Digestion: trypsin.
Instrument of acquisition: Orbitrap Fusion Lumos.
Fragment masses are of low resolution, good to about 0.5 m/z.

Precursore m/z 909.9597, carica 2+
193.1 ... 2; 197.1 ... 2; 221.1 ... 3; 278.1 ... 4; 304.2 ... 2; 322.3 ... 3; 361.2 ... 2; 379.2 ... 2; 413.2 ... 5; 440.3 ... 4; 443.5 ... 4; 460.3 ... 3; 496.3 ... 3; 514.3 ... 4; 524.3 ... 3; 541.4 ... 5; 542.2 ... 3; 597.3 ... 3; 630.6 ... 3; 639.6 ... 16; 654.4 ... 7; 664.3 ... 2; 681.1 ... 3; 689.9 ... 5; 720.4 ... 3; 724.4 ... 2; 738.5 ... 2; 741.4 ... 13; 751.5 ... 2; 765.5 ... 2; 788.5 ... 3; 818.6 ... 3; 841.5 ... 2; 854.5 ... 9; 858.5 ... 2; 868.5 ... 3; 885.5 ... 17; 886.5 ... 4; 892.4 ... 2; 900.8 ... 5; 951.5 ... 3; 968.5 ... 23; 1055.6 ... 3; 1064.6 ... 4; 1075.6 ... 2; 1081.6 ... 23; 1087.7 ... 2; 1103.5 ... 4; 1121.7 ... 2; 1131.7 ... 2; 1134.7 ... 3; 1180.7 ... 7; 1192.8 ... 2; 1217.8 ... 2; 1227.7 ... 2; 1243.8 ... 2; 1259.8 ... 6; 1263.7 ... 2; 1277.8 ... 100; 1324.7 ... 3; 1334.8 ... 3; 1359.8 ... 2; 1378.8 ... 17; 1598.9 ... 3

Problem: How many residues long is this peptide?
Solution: A total of 17 residues.

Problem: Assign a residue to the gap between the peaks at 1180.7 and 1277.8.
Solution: The spacing of 97.1 matches proline (P), whose residue mass is 97.1.

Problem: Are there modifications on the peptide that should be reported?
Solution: No, none.

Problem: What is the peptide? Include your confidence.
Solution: GYGYTPVLNLSGHGVER
ID confidence: 0.99

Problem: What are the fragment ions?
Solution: 304.2: y2 +ER, 460.3: y4 +GV, 597.3: y5 +H, 654.4: y6 +G, 741.4: y7 +S, 854.5: y8 +L, 968.5: y9 +N, 1081.6: y10 +L, 541.4: y10++, 1180.7: y11 +V, 1277.8: y12 +P, 639.6: y12++, 1378.8: y13 +T, 689.9: y13++, 1598.9: y15 +GY, 221.1: b2 +GY, 278.1: b3 +G, 542.2: b5 +YT, 1359.8: b13, 724.4: y7-NH3, 951.5: y9-NH3, 1064.6: y10-NH3, 1259.8: y12-H2O, 524.3: b5-H2O, 720.4: b7-H2O, 193.1: a2, 413.2: a4, 514.3: a5

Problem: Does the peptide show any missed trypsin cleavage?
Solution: Missed cleavages: none.

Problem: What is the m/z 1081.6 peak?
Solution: The identity of the m/z 1081.6 peak is y10: the last 10 residues (LNLSGHGVER), charge 1+.

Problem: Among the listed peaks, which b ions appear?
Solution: b2, b3, b5 and b13.

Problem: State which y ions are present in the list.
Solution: y2, y4, y5, y6, y7, y8, y9, y10, y11, y12, y13 and y15.